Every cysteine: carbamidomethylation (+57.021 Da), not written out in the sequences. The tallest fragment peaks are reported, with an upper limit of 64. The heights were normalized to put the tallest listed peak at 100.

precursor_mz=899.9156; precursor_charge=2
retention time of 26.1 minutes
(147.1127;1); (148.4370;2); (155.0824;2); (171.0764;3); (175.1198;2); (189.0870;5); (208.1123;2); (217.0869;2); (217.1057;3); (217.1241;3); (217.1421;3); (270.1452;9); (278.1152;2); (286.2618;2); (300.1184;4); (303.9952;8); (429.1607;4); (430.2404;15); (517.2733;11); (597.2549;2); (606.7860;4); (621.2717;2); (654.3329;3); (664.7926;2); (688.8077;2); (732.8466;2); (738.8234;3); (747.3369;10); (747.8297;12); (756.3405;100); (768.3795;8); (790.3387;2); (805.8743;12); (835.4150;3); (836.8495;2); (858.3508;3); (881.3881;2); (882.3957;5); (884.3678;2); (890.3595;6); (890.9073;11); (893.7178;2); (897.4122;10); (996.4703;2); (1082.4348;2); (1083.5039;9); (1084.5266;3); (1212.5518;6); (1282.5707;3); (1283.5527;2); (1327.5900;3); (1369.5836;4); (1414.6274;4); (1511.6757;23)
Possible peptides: {"TSVPSDESVENHSPASR": "99%"}
Modifications: none | Theoretical neutral mass: 1797.8129 Da | Precursor error: +2.1 ppm | Matched intensity: 79% | Bond coverage: 13 of 16 | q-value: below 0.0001 | Measured neutral mass: 1797.817 Da | Order not fixed by the main ion series: T1-S2, P14-S16
Peak assignments:
(147.1127;1) (?); (148.4370;2) (?); (155.0824;2) (?); (171.0764;3) (b(2)-18); (175.1198;2) (y(1)); (189.0870;5) (b(2)); (208.1123;2) (?); (217.0869;2) (?); (217.1057;3) (?); (217.1241;3) (?); (217.1421;3) (?); (270.1452;9) (b(3)-18); (278.1152;2) (?); (286.2618;2) (?); (300.1184;4) (PSD internal); (303.9952;8) (?); (429.1607;4) (PSDE internal); (430.2404;15) (y(4)); (517.2733;11) (y(5)); (597.2549;2) (?); (606.7860;4) (y(11)^2); (621.2717;2) (?); (654.3329;3) (y(6)); (664.7926;2) (?); (688.8077;2) (?); (732.8466;2) (?); (738.8234;3) (?); (747.3369;10) (y(14)-18^2); (747.8297;12) (y(14)-17^2); (756.3405;100) (y(14)^2); (768.3795;8) (y(7)); (790.3387;2) (?); (805.8743;12) (y(15)^2); (835.4150;3) (?); (836.8495;2) (?); (858.3508;3) (?); (881.3881;2) (?); (882.3957;5) (?); (884.3678;2) (?); (890.3595;6) (?); (890.9073;11) (parent-18^2); (893.7178;2) (?); (897.4122;10) (y(8)); (996.4703;2) (y(9)); (1082.4348;2) (?); (1083.5039;9) (y(10)); (1084.5266;3) (?); (1212.5518;6) (y(11)); (1282.5707;3) (b(12)); (1283.5527;2) (?); (1327.5900;3) (y(12)); (1369.5836;4) (b(13)); (1414.6274;4) (y(13)); (1511.6757;23) (y(14))

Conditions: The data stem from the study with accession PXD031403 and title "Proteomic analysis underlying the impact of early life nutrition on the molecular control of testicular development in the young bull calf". Sample source (organism): Bos taurus. The sample: material: testes parenchyma. enzyme=trypsin. Precursors were fragmented using HCD; instrument: Q Exactive.